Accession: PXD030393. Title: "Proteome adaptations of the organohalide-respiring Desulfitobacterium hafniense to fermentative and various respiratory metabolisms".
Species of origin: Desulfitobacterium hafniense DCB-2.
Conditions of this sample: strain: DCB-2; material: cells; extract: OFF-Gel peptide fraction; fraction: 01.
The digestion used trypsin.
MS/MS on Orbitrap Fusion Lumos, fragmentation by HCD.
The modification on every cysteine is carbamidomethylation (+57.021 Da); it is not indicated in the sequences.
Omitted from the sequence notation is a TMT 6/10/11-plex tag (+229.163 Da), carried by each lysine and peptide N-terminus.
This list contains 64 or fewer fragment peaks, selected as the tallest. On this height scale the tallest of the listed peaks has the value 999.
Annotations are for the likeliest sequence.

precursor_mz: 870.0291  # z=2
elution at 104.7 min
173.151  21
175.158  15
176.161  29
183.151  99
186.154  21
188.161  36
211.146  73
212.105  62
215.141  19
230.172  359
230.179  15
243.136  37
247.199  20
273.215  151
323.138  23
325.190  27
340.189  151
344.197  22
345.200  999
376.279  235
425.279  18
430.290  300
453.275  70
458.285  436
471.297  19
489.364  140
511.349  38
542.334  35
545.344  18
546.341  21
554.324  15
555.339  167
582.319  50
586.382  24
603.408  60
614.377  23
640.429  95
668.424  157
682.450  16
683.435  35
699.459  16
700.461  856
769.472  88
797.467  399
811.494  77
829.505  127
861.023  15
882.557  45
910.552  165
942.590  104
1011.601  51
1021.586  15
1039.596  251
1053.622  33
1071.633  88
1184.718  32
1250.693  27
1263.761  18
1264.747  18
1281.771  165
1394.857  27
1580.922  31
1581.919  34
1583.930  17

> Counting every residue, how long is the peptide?
The peptide is 11 residues long.

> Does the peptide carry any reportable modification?
None to report.

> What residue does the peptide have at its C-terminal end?
It is lysine (K).

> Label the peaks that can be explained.
376.279 -> y1 +K, 489.364 -> y2 +L, 603.408 -> y3 +N, 700.461 -> y4 +P, 829.505 -> y5 +E, 942.590 -> y6 +L, 1071.633 -> y7 +E, 1184.718 -> y8 +I, 1281.771 -> y9 +P, 1394.857 -> y10 +L, 345.200 -> b1 +D, 458.285 -> b2 +L, 555.339 -> b3 +P, 668.424 -> b4 +I, 797.467 -> b5 +E, 910.552 -> b6 +L, 1039.596 -> b7 +E, 1250.693 -> b9 +PN, 586.382 -> y3-NH3, 682.450 -> y4-H2O, 683.435 -> y4-NH3, 811.494 -> y5-H2O, 1053.622 -> y7-H2O, 1263.761 -> y9-H2O, 1264.747 -> y9-NH3, 1021.586 -> b7-H2O, 430.290 -> a2, 640.429 -> a4, 769.472 -> a5, 882.557 -> a6, 1011.601 -> a7, 861.023 -> precursor-H2O++, 183.151 -> internal-LP-CO, 211.146 -> internal-LP, 212.105 -> internal-PN, 215.141 -> internal-IE-CO, 243.136 -> internal-IE, 325.190 -> internal-PNL, 340.189 -> internal-PIE, 453.275 -> internal-LPIE, 582.319 -> internal-PIELE, 230.172 -> tag ion

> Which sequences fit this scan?
* DLPIELEPNLK (near certain, 99%)

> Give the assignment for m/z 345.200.
It is b1 at m/z 345.200: the first residue (D), charge 1+.

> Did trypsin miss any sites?
Missed sites: 0.

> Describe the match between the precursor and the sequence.
Theoretical m/z = 870.0214, thus error = +8.9 ppm.

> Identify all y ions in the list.
y1, y2, y3, y4, y5, y6, y7, y8, y9 and y10.